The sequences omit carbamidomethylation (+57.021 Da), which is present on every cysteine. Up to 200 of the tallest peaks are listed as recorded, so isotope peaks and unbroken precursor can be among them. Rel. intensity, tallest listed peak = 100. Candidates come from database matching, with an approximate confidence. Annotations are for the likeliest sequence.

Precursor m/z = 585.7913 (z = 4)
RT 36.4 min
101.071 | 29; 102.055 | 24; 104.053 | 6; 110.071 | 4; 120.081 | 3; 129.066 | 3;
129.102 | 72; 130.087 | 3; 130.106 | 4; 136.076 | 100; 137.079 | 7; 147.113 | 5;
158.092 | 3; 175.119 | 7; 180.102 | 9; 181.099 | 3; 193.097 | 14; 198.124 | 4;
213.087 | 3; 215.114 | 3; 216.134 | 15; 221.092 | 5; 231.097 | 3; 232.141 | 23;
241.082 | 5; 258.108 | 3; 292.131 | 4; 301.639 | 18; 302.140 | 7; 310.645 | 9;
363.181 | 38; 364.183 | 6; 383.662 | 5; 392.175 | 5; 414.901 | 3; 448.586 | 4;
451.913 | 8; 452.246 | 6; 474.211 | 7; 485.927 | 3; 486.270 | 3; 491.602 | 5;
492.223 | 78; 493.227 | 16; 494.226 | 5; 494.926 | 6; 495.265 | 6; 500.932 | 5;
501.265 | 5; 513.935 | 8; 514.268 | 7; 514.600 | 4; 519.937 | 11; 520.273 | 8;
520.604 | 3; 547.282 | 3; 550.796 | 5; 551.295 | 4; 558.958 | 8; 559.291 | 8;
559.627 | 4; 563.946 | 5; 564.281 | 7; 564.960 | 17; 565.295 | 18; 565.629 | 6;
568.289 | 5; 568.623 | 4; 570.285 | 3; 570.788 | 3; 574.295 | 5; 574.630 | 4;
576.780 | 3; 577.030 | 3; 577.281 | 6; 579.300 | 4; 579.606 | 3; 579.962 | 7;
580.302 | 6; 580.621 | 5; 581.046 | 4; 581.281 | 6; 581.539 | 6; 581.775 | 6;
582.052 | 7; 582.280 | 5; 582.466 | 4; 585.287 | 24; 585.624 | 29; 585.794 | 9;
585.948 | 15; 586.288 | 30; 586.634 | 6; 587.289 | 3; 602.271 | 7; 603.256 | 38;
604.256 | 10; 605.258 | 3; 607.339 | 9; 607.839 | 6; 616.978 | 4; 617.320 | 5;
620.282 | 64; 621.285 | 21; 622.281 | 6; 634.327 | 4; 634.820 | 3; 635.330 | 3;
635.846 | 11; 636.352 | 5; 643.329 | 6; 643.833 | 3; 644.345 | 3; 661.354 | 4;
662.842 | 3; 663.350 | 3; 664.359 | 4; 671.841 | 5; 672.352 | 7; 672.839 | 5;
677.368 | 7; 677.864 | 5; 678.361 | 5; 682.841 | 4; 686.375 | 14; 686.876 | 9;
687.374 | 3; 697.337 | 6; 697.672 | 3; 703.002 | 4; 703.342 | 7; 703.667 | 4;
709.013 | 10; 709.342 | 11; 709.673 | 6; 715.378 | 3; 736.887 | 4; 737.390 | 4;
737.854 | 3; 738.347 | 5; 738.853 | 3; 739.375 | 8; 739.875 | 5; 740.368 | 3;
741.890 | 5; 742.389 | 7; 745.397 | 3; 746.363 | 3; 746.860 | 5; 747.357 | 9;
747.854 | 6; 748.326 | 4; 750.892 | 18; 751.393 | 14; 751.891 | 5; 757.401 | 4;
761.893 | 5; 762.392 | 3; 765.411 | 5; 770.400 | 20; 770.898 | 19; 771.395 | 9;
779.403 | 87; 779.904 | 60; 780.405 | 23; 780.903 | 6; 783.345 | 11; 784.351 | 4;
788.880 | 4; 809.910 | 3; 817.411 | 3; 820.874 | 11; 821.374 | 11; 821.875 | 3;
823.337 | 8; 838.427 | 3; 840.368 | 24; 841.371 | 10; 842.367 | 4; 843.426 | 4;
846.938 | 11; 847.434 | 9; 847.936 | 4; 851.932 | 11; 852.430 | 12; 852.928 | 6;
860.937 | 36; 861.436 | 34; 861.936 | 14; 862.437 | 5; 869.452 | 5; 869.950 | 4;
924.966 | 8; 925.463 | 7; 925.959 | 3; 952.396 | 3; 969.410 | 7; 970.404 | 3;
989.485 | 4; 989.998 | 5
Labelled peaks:
m/z 175.119: y1
m/z 232.141: y2
m/z 363.181: y3
m/z 492.223: y4
m/z 620.282: y5
m/z 310.645: y5^2
m/z 783.345: y6
m/z 392.175: y6^2
m/z 840.368: y7
m/z 969.410: y8
m/z 709.013: y19^3
m/z 216.134: b2
m/z 550.796: b10^2
m/z 607.339: b11^2
m/z 635.846: b12^2
m/z 686.375: b13^2
m/z 750.892: b14^2
m/z 500.932: b14^3
m/z 779.403: b15^2
m/z 519.937: b15^3
m/z 860.937: b16^2
m/z 574.295: b16^3
m/z 924.966: b17^2
m/z 616.978: b17^3
m/z 989.485: b18^2
m/z 703.667: b19^3
m/z 158.092: y1-NH3
m/z 215.114: y2-NH3
m/z 474.211: y4-H2O
m/z 602.271: y5-H2O
m/z 603.256: y5-NH3
m/z 301.639: y5-H2O^2
m/z 383.662: y6-NH3^2
m/z 823.337: y7-NH3
m/z 198.124: b2-H2O
m/z 677.368: b13-H2O^2
m/z 741.890: b14-H2O^2
m/z 770.400: b15-H2O^2
m/z 851.932: b16-H2O^2
m/z 581.539: parent-NH3^4
m/z 585.794: parent^4
m/z 193.097: int(GY-CO)
m/z 213.087: int(TE-H2O)
m/z 221.092: int(GY)
m/z 231.097: int(TE)
m/z 258.108: int(EQ)
m/z 292.131: int(YQ)
m/z 101.071: imm Q
m/z 102.055: imm E
m/z 104.053: imm M
m/z 136.076: imm Y
m/z 137.079: imm Y 13C
m/z 302.140: y5-H2O^2 13C
m/z 364.183: y3 13C
m/z 493.227: y4 13C
m/z 494.226: y4 13C2
m/z 501.265: b14^3 13C
m/z 520.273: b15^3 13C
m/z 520.604: b15^3 13C2
m/z 551.295: b10^2 13C
m/z 574.630: b16^3 13C
m/z 604.256: y5-NH3 13C
m/z 605.258: y5-NH3 13C2
m/z 607.839: b11^2 13C
m/z 621.285: y5 13C
m/z 636.352: b12^2 13C
m/z 677.864: b13-H2O^2 13C
m/z 678.361: b13-H2O^2 13C2
m/z 686.876: b13^2 13C
m/z 687.374: b13^2 13C2
m/z 709.342: y19^3 13C
m/z 709.673: y19^3 13C2
m/z 742.389: b14-H2O^2 13C
m/z 751.393: b14^2 13C
m/z 751.891: b14^2 13C2
m/z 770.898: b15-H2O^2 13C
m/z 771.395: b15-H2O^2 13C2
m/z 779.904: b15^2 13C
m/z 780.405: b15^2 13C2
m/z 780.903: b15^2 13C3
m/z 784.351: y6 13C
m/z 841.371: y7 13C
m/z 842.367: y7 13C2
m/z 852.430: b16-H2O^2 13C
m/z 852.928: b16-H2O^2 13C2
m/z 861.436: b16^2 13C
m/z 861.936: b16^2 13C2
m/z 862.437: b16^2 13C3
m/z 925.463: b17^2 13C
m/z 925.959: b17^2 13C2
Peptide: SKGGQTRKEQLGTEGYQEMGR
Estimated confidence: 99%
Elemental formula: C95H158N32O35S
Mass error: +3.1 ppm
Cleavages seen: 12 of 20
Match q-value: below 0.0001
Measured neutral mass: 2339.136 Da
Residues the ladder does not order: S1-K2, G3-Q10

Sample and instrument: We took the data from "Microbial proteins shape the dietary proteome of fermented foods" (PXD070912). Conditions of this sample: material: tempeh; extract: SDS lysate, S-Trap tryptic peptides. Digestion was done with trypsin. MS2 spectra: HCD, acquired on Orbitrap Exploris 480.